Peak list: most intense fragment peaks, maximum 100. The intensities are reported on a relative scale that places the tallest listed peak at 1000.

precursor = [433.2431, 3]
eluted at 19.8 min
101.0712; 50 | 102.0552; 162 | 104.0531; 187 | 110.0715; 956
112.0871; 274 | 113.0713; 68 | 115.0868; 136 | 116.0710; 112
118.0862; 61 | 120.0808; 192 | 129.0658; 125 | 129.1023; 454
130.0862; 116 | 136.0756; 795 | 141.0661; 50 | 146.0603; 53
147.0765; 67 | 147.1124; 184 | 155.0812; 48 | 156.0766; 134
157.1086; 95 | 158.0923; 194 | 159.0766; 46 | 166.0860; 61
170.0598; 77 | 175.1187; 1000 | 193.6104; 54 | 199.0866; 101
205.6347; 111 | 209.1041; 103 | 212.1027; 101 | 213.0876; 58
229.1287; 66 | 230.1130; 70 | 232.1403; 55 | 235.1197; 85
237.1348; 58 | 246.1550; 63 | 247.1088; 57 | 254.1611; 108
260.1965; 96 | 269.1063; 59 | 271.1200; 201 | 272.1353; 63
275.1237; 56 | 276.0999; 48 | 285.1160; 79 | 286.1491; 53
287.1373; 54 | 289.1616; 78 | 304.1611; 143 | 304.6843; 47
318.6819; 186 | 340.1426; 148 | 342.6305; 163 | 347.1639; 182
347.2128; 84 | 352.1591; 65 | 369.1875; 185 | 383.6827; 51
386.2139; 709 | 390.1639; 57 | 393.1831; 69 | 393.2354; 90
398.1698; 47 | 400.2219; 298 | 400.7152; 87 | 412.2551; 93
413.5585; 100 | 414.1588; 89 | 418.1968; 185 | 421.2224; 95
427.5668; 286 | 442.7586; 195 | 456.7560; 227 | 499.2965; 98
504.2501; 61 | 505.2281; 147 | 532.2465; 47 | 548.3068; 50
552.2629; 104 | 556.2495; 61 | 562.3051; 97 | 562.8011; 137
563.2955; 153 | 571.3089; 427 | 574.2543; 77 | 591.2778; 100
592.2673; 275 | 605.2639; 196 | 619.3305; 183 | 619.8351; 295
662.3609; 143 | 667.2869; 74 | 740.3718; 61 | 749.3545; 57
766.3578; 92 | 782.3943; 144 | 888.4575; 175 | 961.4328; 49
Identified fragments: 175.1187 [y1 +R]; 289.1616 [y2 +N]; 386.2139 [y3 +P]; 193.6104 [y3++]; 499.2965 [y4 +I]; 662.3609 [y5 +Y]; 888.4575 [y7 +PE]; 571.3089 [y9++ +PR]; 254.1611 [b2 +RP]; 205.6347 [b3++ +R]; 318.6819 [b5++ +PE]; 456.7560 [b7++ +YI]; 562.3051 [b9++ +PN]; 157.1086 [y1-H2O]; 158.0923 [y1-NH3]; 272.1353 [y2-NH3]; 369.1875 [y3-NH3]; 562.8011 [y9-NH3++]; 237.1348 [b2-NH3]; 393.2354 [b3-NH3]; 619.3305 [b5-NH3]; 782.3943 [b6-NH3]; 427.5668 [precursor-NH3+++]; 390.1639 [internal-PEY]; 102.0552 [imm. E]; 112.0871 [imm. R-NH3]; 136.0756 [imm. Y]
Interpretation: RPRPEYIPNR [secure]
Matched intensity: 42%
Backbone bonds with an ion: 8 of 9
Neutral mass: 1296.707 Da

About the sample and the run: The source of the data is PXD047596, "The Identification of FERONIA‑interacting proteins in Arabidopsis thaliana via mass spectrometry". The material is from Arabidopsis thaliana. The study aims to identify proteins that interact with the receptor-like kinase FERONIA in Arabidopsis thaliana. Proteins were immunoprecipitated from FER-GFP transgenic plants and compared with a GFP control pull-down by mass spectrometry. Peptides were produced with trypsin as the protease. Peptides were fragmented with HCD and the spectra were recorded on Q Exactive HF-X.